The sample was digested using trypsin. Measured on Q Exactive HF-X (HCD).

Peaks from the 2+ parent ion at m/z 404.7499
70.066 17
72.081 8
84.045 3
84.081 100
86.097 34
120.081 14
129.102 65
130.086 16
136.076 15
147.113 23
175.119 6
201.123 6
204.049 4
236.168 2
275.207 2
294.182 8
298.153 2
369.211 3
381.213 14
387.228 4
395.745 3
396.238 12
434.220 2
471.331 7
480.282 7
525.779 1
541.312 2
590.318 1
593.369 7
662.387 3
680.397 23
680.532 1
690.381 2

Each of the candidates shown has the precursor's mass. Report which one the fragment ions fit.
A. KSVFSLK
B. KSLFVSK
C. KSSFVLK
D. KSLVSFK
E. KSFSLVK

Selected: D, KSLVSFK. Matched b and y fragment ions: 4 for A, 5 for B, 4 for C, 7 for D and 4 for E.

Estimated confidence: 99%
Assigned peaks:
ion	m/z
Imm-V	72.081
Imm-K-NH3	84.081
Imm-L/I	86.097
Imm-F	120.081
y1-H2O	129.102
y1-NH3	130.086
y1	147.113
internal-SL	201.123
y2	294.182
y3	381.213
p-H2O²⁺	395.745
p-NH3²⁺	396.238
y4	480.282
y5	593.369
b6	662.387
y6	680.397